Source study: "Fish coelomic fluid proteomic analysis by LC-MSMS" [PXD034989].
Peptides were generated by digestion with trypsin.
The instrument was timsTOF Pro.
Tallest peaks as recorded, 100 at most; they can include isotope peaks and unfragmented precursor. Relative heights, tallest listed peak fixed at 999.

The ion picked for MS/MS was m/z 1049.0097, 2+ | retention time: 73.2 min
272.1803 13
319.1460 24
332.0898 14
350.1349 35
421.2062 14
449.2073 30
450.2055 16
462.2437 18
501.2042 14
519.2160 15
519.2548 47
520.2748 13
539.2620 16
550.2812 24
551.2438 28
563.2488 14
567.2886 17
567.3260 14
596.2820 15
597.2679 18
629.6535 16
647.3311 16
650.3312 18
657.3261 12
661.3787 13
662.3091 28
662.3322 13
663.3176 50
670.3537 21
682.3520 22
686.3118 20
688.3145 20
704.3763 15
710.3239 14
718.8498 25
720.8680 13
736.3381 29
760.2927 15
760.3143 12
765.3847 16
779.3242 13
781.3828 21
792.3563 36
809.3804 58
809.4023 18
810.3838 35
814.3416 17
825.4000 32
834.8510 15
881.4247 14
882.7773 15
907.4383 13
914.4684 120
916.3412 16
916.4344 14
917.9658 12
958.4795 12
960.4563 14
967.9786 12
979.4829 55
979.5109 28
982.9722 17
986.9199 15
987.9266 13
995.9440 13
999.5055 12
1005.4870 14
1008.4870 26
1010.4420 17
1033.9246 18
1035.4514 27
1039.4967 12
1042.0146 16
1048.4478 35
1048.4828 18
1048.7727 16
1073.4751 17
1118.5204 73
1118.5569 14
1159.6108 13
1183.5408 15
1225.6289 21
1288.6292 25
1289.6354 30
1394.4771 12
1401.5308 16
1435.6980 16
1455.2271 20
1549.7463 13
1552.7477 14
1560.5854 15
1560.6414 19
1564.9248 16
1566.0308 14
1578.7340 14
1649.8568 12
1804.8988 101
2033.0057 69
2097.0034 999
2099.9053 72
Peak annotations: {"519.2548": "y5", "914.4684": "y9", "1118.5204": "y11", "1288.6292": "y13", "1435.6980": "y14", "1549.7463": "y15", "1804.8988": "y18", "350.1349": "b3", "449.2073": "b4", "662.3091": "b6", "809.3804": "b7", "979.4829": "b9", "1183.5408": "b11", "1578.7340": "b15", "551.2438": "y11-NH3++", "958.4795": "y19-H2O++", "792.3563": "b7-NH3", "421.2062": "a4", "781.3828": "a7", "2097.0034": "p", "810.3838": "b7 iso1", "1289.6354": "y13 iso1"}
Assignment: YEGVVNFGLGM(ox)PNLAESGAR
Confidence: 0.99
Theoretical neutral mass: 2095.9997 Da; Precursor error: +2.5 ppm; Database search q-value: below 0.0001; Measured neutral mass: 2096.005 Da